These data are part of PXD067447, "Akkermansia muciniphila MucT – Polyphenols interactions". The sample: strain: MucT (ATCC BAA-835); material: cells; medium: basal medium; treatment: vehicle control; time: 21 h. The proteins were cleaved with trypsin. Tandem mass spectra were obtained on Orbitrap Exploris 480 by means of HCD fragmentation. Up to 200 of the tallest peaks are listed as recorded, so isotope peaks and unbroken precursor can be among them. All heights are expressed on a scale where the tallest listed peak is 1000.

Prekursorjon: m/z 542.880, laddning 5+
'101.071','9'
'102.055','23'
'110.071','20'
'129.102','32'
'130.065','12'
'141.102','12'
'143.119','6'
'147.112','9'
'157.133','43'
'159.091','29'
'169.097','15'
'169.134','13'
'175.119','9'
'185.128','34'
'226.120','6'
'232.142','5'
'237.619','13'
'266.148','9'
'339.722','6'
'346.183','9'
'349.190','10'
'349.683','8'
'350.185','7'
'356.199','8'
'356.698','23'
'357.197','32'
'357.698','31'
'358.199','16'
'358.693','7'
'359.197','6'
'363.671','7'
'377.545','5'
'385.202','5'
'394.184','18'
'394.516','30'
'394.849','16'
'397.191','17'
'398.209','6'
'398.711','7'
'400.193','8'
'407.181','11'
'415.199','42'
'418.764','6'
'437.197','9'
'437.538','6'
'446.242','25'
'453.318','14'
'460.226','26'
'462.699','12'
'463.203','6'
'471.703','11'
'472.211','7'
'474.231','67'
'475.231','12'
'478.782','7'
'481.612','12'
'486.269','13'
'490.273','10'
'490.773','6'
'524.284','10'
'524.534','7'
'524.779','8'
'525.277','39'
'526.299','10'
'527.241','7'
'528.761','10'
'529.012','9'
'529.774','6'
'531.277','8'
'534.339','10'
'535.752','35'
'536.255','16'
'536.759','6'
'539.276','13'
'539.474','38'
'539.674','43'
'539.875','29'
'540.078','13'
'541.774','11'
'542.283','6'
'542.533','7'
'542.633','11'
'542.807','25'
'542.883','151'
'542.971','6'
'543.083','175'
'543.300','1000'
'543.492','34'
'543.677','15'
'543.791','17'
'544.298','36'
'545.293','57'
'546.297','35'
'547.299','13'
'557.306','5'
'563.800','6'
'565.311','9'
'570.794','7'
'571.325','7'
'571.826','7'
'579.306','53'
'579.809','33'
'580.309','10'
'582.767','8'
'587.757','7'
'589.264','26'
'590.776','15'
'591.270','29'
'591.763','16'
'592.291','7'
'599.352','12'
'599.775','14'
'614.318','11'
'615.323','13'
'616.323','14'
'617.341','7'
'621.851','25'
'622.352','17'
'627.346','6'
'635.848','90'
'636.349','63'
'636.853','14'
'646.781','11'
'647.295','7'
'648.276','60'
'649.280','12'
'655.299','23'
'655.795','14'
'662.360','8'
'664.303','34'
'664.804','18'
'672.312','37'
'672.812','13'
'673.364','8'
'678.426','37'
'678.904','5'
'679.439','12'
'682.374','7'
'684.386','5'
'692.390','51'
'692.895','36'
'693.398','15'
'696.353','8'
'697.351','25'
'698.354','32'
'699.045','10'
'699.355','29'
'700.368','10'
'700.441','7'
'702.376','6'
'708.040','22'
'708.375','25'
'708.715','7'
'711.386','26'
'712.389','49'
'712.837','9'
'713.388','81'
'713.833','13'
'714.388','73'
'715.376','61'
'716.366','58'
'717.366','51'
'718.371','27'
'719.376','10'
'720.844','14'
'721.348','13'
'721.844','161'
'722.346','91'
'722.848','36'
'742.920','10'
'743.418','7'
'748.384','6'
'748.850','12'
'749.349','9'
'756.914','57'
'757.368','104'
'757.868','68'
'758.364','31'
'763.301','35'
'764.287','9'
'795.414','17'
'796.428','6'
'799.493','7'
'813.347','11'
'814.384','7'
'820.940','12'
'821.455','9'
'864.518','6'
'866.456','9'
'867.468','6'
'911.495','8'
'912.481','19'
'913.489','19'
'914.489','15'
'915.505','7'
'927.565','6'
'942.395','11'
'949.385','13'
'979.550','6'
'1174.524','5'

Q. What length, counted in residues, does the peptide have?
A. The peptide has 22 residues.

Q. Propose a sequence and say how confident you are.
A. RLSLEDRTWLLEQKESHENNGR
Conf.: 0.99

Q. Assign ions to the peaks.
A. 101.071: immonium Q; 102.055: immonium E; 110.071: immonium H; 159.091: immonium W; 175.119: y1; 232.142: y2; 346.183: y3; 363.671: y6++; 400.193: y10+++; 407.181: y7++; 460.226: y4; 462.699: y8-H2O++; 463.203: y8-H2O++ 13C; 471.703: y8++; 486.269: b8++; 527.241: y9-NH3++; 535.752: y9++; 536.255: y9++ 13C; 536.759: y9++ 13C2; 539.276: precursor-H2O^5; 539.474: precursor-NH3^5; 539.674: precursor-NH3^5 13C; 539.875: precursor-NH3^5 13C2; 540.078: precursor-NH3^5 13C3; 570.794: b9-NH3++; 579.306: b9++; 579.809: b9++ 13C; 580.309: b9++ 13C2; 589.264: y5; 590.776: y10-H2O++; 591.270: y10-NH3++; 599.352: b5; 599.775: y10++; 635.848: b10++; 636.349: b10++ 13C; 636.853: b10++ 13C2; 655.299: y11-H2O++; 655.795: y11-H2O++ 13C; 662.360: b16+++; 664.303: y11++; 664.804: y11++ 13C; 692.390: b11++; 692.895: b11++ 13C; 693.398: b11++ 13C2; 697.351: b6-NH3; 708.040: b17+++; 708.375: b17+++ 13C; 708.715: b17+++ 13C2; 720.844: y12++; 721.348: y12++ 13C; 756.914: b12++; 813.347: y7; 820.940: b13++; 942.395: y8
Likely interfering peptide: KADGLETPVPAPPAMK, charge 3, m/z 541.29; its peaks: 147.112: y1; 349.190: y3; 446.242: y4; 614.318: b6; 711.386: y7